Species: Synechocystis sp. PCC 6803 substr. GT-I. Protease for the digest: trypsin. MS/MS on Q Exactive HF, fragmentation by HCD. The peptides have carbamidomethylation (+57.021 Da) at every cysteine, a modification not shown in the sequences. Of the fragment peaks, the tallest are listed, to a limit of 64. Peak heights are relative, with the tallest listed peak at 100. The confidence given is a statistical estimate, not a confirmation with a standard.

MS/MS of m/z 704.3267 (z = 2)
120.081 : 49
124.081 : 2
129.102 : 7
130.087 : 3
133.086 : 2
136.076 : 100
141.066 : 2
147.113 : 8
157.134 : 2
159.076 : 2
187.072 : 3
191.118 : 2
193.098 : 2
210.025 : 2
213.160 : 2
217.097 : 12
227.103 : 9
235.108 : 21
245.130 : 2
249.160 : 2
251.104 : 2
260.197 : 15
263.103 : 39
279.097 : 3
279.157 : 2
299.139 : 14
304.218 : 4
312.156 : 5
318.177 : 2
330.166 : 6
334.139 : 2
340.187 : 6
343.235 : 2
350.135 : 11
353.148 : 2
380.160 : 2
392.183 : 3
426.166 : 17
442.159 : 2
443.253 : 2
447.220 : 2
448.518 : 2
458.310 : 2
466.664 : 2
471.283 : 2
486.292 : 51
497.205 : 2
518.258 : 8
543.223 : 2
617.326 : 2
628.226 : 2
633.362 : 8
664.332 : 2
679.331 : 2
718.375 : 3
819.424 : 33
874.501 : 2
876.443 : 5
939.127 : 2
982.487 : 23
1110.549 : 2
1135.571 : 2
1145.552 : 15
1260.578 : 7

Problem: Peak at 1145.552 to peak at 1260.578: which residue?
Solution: Between the peaks lies a gap of 115.026, matching aspartate (D), for which the residue mass is 115.027.

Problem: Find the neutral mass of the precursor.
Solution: 1406.639 Da, calculated as (m/z − 1.00728) × 2.

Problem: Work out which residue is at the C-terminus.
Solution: Lysine, written K.

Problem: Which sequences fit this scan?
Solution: FDYYDAFPEIK
Match confidence: 0.99
Alternatives: nothing close

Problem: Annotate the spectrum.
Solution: y1 147.113, y2 260.197, y4 486.292, y5 633.362, y7 819.424, y8 982.487, y9 1145.552, y10 1260.578, b2 263.103, b3 426.166, y1-H2O 129.102, y1-NH3 130.087, a2 235.108, int(PE) 227.103, int(FP) 245.130, int(DY-CO) 251.104, int(DY) 279.097, int(DAF) 334.139, int(PEI) 340.187, int(DYY) 442.159, int(YDAF) 497.205, Imm-F 120.081, Imm-Y 136.076
Looks chimeric with: GEYLSGSQLDALSATVAEGNK (3+), giving b2 187.072, y3 318.177, b3 350.135, y4 447.220, y5 518.258, y6 617.326, y7 718.375, y9 876.443